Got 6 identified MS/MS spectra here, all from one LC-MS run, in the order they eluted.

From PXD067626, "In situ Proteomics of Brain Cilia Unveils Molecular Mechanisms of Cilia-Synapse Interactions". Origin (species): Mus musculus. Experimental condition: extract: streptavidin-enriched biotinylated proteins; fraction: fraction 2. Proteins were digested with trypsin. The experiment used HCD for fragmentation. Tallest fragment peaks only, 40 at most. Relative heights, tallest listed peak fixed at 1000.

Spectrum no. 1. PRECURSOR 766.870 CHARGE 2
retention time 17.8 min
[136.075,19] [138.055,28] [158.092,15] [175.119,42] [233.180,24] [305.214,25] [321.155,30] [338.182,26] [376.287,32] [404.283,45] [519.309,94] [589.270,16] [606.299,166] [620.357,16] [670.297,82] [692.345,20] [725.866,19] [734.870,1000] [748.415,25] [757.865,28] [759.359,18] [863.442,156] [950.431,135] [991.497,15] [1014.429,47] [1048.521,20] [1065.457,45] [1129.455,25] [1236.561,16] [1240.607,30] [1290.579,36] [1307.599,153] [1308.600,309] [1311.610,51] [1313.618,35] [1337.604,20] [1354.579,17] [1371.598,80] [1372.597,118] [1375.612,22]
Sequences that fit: {"(+304.21)-VDTQDQGM(+15.99)YR": "almost certain, 99%"}
Fragment assignments: {"y1 +R": 175.119, "y2 +Y": 338.182, "y5 +QGM(+15.99)": 670.297, "y8 +TQD": 1014.429, "y9 +D": 1129.455, "b1 +(+304.21)-V": 404.283, "b2 +D": 519.309, "b3 +T": 620.357, "b4 +Q": 748.415, "b5 +D": 863.442, "b6 +Q": 991.497, "b7 +G": 1048.521, "y1-17": 158.092, "y2-17": 321.155, "y5-64": 606.299, "y8-64": 950.431, "y9-64": 1065.457, "a1": 376.287, "parent-64^2+": 734.870, "parent-18^2+": 757.865, "Y immonium": 136.075, "whole tag": 305.214}

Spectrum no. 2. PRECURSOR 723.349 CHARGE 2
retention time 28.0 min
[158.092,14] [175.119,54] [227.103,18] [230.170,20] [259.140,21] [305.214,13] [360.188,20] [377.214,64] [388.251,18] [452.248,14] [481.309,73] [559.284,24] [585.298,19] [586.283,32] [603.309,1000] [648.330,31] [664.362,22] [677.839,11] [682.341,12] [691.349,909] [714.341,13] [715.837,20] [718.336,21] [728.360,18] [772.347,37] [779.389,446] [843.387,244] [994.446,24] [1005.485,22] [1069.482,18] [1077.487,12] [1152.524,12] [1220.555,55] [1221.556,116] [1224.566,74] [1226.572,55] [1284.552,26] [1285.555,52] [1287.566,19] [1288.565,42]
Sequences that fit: {"(+304.21)-M(+15.99)FEDPETTR": "almost certain, 99%"}
Fragment assignments: {"y1 +R": 175.119, "y3 +TT": 377.214, "y5 +PE": 603.309, "y6 +D": 718.336, "y8 +FE": 994.446, "b1 +(+304.21)-M(+15.99)": 452.248, "b3 +FE": 728.360, "b4 +D": 843.387, "b6 +PE": 1069.482, "y1-17": 158.092, "y2-17": 259.140, "y3-17": 360.188, "y5-18": 585.298, "y5-17": 586.283, "b3-64": 664.362, "b4-64": 779.389, "b6-64": 1005.485, "b7-18": 1152.524, "parent-64^2+": 691.349, "parent-18^2+": 714.341, "int. PE": 227.103, "whole tag": 305.214}

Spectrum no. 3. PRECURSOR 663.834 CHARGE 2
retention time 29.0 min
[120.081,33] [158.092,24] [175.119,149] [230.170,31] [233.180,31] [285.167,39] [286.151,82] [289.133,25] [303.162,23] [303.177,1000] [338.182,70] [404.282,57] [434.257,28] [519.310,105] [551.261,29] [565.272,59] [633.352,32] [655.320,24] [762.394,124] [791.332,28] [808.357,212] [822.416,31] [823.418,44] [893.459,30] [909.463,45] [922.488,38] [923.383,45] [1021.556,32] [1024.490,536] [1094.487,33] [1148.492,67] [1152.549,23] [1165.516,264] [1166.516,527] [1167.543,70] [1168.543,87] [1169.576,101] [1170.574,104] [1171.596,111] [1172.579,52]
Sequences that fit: {"(+304.21)-VDNEFDQR": "almost certain, 99%"}
Fragment assignments: {"y1 +R": 175.119, "y2 +Q": 303.177, "y4 +FD": 565.272, "y6 +NE": 808.357, "y7 +D": 923.383, "b1 +(+304.21)-V": 404.282, "b2 +D": 519.310, "b3 +N": 633.352, "b4 +E": 762.394, "b5 +F": 909.463, "b6 +D": 1024.490, "b7 +Q": 1152.549, "y1-17": 158.092, "y2-18": 285.167, "y2-17": 286.151, "y6-17": 791.332, "parent-17^2+": 655.320, "F immonium": 120.081}

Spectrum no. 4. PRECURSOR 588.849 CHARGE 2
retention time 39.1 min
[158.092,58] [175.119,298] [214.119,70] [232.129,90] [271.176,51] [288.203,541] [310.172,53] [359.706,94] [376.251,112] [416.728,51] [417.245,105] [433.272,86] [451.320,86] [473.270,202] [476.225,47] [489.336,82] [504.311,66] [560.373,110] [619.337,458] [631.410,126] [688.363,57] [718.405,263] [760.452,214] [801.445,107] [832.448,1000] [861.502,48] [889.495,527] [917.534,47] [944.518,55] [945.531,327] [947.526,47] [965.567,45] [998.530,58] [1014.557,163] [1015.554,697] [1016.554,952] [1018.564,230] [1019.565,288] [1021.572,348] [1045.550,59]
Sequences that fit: {"(+304.21)-ALAAEEIR": "almost certain, 99%"}
Fragment assignments: {"y1 +R": 175.119, "y2 +I": 288.203, "y3 +E": 417.245, "y6 +AAE": 688.363, "y7 +L": 801.445, "b1 +(+304.21)-A": 376.251, "b2 +L": 489.336, "b3 +A": 560.373, "b4 +A": 631.410, "b5 +E": 760.452, "b6 +E": 889.495, "y1-17": 158.092, "y2-17": 271.176, "a6": 861.502}

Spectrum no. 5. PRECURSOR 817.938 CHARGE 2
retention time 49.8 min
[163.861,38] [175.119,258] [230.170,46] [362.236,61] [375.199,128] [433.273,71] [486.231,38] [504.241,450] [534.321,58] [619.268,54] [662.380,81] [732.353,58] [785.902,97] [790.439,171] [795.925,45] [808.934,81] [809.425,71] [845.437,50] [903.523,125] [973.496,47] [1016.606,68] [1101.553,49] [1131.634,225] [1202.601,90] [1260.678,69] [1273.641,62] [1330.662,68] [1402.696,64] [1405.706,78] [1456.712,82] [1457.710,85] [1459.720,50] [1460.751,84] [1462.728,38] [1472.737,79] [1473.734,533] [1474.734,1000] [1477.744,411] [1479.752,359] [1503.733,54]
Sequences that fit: {"(+304.21)-GATQQILDEAER": "almost certain, 99%"}
Fragment assignments: {"y1 +R": 175.119, "y3 +AE": 375.199, "y4 +E": 504.241, "y5 +D": 619.268, "y6 +L": 732.353, "y7 +I": 845.437, "y8 +Q": 973.496, "y9 +Q": 1101.553, "y10 +T": 1202.601, "y11 +A": 1273.641, "b1 +(+304.21)-G": 362.236, "b2 +A": 433.273, "b3 +T": 534.321, "b4 +Q": 662.380, "b5 +Q": 790.439, "b6 +I": 903.523, "b7 +L": 1016.606, "b8 +D": 1131.634, "b9 +E": 1260.678, "b11 +AE": 1460.751, "y4-18": 486.231, "parent-18^2+": 808.934, "parent-17^2+": 809.425}

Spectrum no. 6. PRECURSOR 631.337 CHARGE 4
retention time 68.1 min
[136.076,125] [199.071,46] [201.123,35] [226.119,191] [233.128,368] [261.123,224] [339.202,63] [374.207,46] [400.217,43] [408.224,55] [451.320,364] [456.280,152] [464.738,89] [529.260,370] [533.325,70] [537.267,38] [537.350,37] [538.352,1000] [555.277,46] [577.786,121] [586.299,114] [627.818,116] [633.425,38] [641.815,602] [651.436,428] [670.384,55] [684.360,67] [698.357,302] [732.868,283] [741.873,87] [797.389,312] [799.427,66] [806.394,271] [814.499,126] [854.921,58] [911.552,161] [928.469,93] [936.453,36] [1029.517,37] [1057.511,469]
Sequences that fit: {"(+304.21)-LDHEEEPQLSEPYLSK(+304.21)": "almost certain, 99%"}
Fragment assignments: {"y1 +K(+304.21)": 451.320, "y2 +S": 538.352, "y3 +L": 651.436, "y4 +Y": 814.499, "y5 +P": 911.552, "y5^2+": 456.280, "b2 +(+304.21)-LD": 533.325, "b3 +H": 670.384, "b4 +E": 799.427, "b4^2+": 400.217, "b5 +E": 928.469, "b5^2+": 464.738, "b6 +E": 1057.511, "b6^2+": 529.260, "b7^2+ +P": 577.786, "b8^2+ +Q": 641.815, "b9^2+ +L": 698.357, "b10^2+ +S": 741.873, "b11^2+ +E": 806.394, "b12^2+ +P": 854.921, "b13^2+ +Y": 936.453, "y3-18": 633.425, "b10-18^2+": 732.868, "b11-18^2+": 797.389, "a6": 1029.517, "int. LS": 201.123, "int. PQ": 226.119, "int. PY-28": 233.128, "int. PY": 261.123, "int. PQL": 339.202, "int. PYL": 374.207, "int. PQLSE": 555.277, "Y immonium": 136.076}